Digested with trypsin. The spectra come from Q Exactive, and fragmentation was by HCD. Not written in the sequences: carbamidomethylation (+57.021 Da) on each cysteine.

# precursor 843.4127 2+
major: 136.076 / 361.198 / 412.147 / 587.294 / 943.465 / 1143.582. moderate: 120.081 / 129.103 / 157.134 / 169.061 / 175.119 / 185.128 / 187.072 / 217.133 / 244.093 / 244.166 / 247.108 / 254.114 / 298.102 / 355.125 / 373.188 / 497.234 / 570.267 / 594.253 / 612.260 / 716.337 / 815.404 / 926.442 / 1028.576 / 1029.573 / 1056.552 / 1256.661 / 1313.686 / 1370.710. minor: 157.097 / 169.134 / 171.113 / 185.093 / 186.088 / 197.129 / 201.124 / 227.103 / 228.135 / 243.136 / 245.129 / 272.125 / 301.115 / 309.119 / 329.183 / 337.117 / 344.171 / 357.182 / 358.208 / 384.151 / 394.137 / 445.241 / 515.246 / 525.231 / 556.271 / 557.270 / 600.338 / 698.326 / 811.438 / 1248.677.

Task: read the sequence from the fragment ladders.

For the precursor at m/z 843.4127 in charge state 2+, the neutral mass is 1684.811 Da.

y ions: C-terminus first, starting mass water plus a proton (19.018):
y1 175.119: +156.101 = R
y2 361.198: +186.079 = W
y4 587.294: +226.096 = a gap, perhaps E + P
y5 716.337: +129.043 = E
y6 815.404: +99.067 = V
y7 943.465: +128.061 = Q
y8 1056.552: +113.087 = L/I
y9 1143.582: +87.030 = S
y10 1256.661: +113.079 = L/I
y11 1313.686: +57.025 = G
y12 1370.710: +57.024 = G
Interval from the last y ion to the full peptide (MH+): 315.11 = a gap, perhaps E + W

Result: {315.11}GGLSLQVE{226.096}WR, incomplete where a mass is shown. L = Leu or Ile.

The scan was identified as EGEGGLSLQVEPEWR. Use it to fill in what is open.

315.11 = EGE (calculated 315.107)
226.096 = PE (calculated 226.095)
The whole peptide comes to 1684.806 Da, against 1684.811 measured.

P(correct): 0.99
Fragment ions: {"169.06": "b2-H2O", "171.11": "internal GL", "175.12": "y1", "187.07": "b2", "201.12": "internal LS", "227.10": "internal EP", "228.14": "internal QV", "244.09": "internal GEG", "298.10": "b3-H2O", "301.12": "internal GEGG", "329.18": "internal SLQ", "344.17": "y2-NH3", "355.13": "b4-H2O", "361.20": "y2", "412.15": "b5-H2O", "525.23": "b6-H2O", "570.27": "y4-NH3", "587.29": "y4", "612.26": "b7-H2O", "698.33": "y5-H2O", "716.34": "y5", "815.40": "y6", "926.44": "y7-NH3", "943.47": "y7", "1056.55": "y8", "1143.58": "y9", "1256.66": "y10", "1313.69": "y11", "1370.71": "y12"}